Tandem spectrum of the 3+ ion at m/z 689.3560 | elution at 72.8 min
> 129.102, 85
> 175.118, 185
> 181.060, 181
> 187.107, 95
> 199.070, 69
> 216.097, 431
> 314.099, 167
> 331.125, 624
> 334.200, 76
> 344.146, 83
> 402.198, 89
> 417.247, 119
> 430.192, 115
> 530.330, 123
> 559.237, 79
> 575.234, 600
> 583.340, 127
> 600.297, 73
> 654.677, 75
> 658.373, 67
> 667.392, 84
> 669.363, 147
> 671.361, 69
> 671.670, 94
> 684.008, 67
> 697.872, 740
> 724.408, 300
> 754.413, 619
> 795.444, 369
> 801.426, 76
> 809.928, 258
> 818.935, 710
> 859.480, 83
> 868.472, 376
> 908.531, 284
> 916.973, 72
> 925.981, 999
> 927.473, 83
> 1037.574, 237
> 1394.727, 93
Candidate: SQDVELGGDKELAGHILER [firm]
Modifications: none
Backbone bonds with an ion: 15 of 18
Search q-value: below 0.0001
Species: Mycobacterium tuberculosis
Assigned peaks:
> 129.102, 85 unknown
> 175.118, 185 y(1)
> 181.060, 181 unknown
> 187.107, 95 unknown
> 199.070, 69 b(2)-NH3
> 216.097, 431 b(2)
> 314.099, 167 b(3)-NH3
> 331.125, 624 b(3)
> 334.200, 76 y(5)^2+
> 344.146, 83 internal DVE
> 402.198, 89 a(4)
> 417.247, 119 y(3)
> 430.192, 115 b(4)
> 530.330, 123 y(4)
> 559.237, 79 b(5)
> 575.234, 600 unknown
> 583.340, 127 y(10)^2+
> 600.297, 73 unknown
> 654.677, 75 unknown
> 658.373, 67 unknown
> 667.392, 84 y(5)
> 669.363, 147 y(12)^2+
> 671.361, 69 unknown
> 671.670, 94 unknown
> 684.008, 67 unknown
> 697.872, 740 y(13)^2+
> 724.408, 300 y(6)
> 754.413, 619 y(14)^2+
> 795.444, 369 y(7)
> 801.426, 76 unknown
> 809.928, 258 y(15)-H2O^2+
> 818.935, 710 y(15)^2+
> 859.480, 83 unknown
> 868.472, 376 y(16)^2+
> 908.531, 284 y(8)
> 916.973, 72 y(17)-H2O^2+
> 925.981, 999 y(17)^2+
> 927.473, 83 unknown
> 1037.574, 237 y(9)
> 1394.727, 93 y(13)

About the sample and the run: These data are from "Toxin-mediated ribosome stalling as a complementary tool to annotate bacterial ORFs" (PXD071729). The sample was sourced from Mycobacterium tuberculosis H37Rv. Protein digestion was performed with trypsin. The instrument used was Orbitrap Eclipse.